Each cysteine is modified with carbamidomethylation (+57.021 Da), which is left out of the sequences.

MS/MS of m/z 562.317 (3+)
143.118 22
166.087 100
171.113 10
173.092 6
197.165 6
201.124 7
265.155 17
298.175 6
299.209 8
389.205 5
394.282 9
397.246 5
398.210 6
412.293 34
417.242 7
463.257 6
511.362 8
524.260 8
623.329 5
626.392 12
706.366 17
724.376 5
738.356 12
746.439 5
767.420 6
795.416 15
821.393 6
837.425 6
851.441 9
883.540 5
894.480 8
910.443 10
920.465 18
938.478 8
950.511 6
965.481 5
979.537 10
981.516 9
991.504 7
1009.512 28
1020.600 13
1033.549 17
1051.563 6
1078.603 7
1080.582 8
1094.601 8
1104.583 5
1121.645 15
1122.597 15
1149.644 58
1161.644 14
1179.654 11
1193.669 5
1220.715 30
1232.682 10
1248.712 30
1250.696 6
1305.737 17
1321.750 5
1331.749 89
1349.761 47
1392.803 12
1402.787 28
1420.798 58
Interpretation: GIKIVDTRHEVTAVF, near certain
Modifications: none
Theoretical neutral mass: 1683.9308 Da
Explained intensity: 63%
Bonds covered: 12 of 14
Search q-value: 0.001
Species: Caenorhabditis elegans
Measured neutral mass: 1683.929 Da
Residues the ladder does not order: G1-I2, T7-R8
Matched peaks: 166.087 (y(1)); 265.155 (y(2)); 171.113 (b(2)); 299.209 (b(3)); 412.293 (b(4)); 511.362 (b(5)); 626.392 (b(6)); 883.540 (b(8)); 1020.600 (b(9)); 1149.644 (b(10)); 1248.712 (b(11)); 1349.761 (b(12)); 1420.798 (b(13)); 394.282 (b(4)-H2O); 1331.749 (b(12)-H2O); 1402.787 (b(13)-H2O); 143.118 (a(2)); 1121.645 (a(10)); 1220.715 (a(11)); 1392.803 (a(13)); 173.092 (internal-TA); 201.124 (internal-VT); 524.260 (internal-TRHE)

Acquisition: The sample was sourced from Caenorhabditis elegans. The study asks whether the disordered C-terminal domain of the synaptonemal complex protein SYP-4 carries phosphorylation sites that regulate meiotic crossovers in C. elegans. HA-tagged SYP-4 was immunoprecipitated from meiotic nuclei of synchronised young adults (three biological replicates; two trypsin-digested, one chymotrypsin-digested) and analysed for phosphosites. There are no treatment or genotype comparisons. Experimental condition: strain: syp-4::ha(ie29); gfp::cosa-1(meIs8); genotype: HA-tagged SYP-4, GFP-tagged COSA-1; material: meiotic nuclei from germline; time: young adult (48 hours after L1); medium: peptone-enriched nematode growth medium with E. coli OP50; treatment: bait: anti-HA antibody (SYP-4::HA); extract: anti-HA immunoprecipitation, in-gel digestion. The proteins were cleaved with chymotrypsin.